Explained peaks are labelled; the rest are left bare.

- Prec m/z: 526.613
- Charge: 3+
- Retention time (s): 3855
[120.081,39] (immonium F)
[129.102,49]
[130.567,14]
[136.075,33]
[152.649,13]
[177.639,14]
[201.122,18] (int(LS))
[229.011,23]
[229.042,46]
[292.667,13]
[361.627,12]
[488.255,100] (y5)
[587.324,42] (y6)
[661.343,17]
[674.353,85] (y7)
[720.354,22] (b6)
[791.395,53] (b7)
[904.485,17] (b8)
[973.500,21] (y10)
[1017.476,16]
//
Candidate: KTLDFDALSVGQRGA
Posterior probability: 90%
PTMs: none
Formula: C68H112N20O23
Calculated monoisotopic mass: 1576.8209 Da
Backbone bonds with an ion: 6 of 14
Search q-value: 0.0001
From protein: Isoform LCRMP-4 of Dihydropyrimidinase-related protein 3 (DPYSL3, Q14195-2)
Residues: 48-62
Protein's organism: Homo sapiens
Neutral mass: 1576.817 Da

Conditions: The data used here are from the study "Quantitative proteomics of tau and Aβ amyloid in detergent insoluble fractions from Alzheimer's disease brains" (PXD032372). This sample is of Homo sapiens origin. Experimental condition: material: frontal cortex; clinical group: Alzheimer's disease. Peptides were generated by digestion with Lys-N. The instrument was Orbitrap Eclipse, and the fragmentation method was HCD.